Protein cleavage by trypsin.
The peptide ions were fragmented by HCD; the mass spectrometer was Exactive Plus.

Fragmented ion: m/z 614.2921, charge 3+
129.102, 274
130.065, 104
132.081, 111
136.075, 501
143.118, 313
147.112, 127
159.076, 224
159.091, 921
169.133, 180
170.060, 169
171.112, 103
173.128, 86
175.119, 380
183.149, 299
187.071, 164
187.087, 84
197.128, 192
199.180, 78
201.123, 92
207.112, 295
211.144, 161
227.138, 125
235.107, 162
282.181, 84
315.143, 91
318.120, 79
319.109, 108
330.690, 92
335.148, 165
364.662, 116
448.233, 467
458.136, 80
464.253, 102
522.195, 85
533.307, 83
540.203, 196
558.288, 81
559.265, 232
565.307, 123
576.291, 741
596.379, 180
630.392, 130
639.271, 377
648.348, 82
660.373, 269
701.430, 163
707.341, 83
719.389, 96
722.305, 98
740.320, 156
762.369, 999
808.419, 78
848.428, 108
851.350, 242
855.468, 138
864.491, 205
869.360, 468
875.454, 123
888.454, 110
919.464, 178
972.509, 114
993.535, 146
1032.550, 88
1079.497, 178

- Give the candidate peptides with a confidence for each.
  DAESHVTEPLWQLC[+57.0215]R
Assignment confidence: 99%

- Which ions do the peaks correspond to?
  175.119 y1
335.148 y2
448.233 y3
576.291 y4
762.369 y5
875.454 y6
972.509 y7
187.071 b2
540.203 b5
639.271 b6
740.320 b7
869.360 b8
1079.497 b10
318.120 y2-17
559.265 y4-17
522.195 b5-18
722.305 b7-18
851.350 b8-18
159.076 a2
173.128 internal-VT-28
183.149 internal-PL-28
201.123 internal-VT
211.144 internal-PL
315.143 internal-WQ
159.091 imm. W
Probably mixed in: AYEYASLLAAR, charge 2, m/z 614.32; its peaks: b2 235.107, y6 630.392, y7 701.430, y8 864.491, y9 993.535